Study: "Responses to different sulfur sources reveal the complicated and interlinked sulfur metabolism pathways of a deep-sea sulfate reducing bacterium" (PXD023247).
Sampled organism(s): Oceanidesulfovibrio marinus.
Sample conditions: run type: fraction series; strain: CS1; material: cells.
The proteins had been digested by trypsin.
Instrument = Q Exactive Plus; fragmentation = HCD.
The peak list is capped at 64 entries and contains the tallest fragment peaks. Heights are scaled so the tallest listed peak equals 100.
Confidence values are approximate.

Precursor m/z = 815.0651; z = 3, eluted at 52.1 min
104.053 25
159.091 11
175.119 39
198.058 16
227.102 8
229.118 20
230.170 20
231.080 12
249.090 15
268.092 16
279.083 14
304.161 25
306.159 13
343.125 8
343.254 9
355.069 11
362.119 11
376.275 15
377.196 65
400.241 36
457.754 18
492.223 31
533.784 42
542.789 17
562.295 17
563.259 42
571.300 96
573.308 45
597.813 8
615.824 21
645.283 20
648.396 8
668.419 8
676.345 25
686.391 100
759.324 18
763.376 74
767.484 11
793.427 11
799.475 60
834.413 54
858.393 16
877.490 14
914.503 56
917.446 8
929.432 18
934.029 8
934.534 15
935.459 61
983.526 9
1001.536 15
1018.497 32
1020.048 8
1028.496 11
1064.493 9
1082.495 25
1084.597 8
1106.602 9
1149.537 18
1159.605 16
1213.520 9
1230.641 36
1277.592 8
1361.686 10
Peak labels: 175.119 = y1+; 306.159 = y2+; 377.196 = y3+; 492.223 = y4+; 563.259 = y5+; 676.345 = y6+; 763.376 = y7+; 834.413 = y8+; 935.459 = y9+; 1082.495 = y10+; 573.308 = b3+; 686.391 = b4+; 799.475 = b5+; 914.503 = b6+; 1001.536 = b7+; 1159.605 = b9+; 1230.641 = b10+; 1361.686 = b11+; 917.446 = y9-H2O+; 1018.497 = y10-CH4SO+; 1064.493 = y10-H2O+; 1149.537 = y11-CH4SO+; 1277.592 = y13-CH4SO+; 983.526 = b7-H2O+; 229.118 = int(LD); 231.080 = int(M(ox)T-H2O); 249.090 = int(M(ox)T); 279.083 = int(MM(ox)); 104.053 = Imm-M; 230.170 = tag ion
Call: (tmt)-DLDLIDSTGAMM(ox)TASLADAMR
Assignment confidence: firm, 98%
Intensity explained: 62% | From protein: Glycine betaine ABC transporter substrate-binding protein (DQK91_03140, A0A6P1ZJF1) | Protein positions: 162-182 | Observed mass: 2442.173 Da | Order not fixed by the main ion series: D1-D3, T8-G9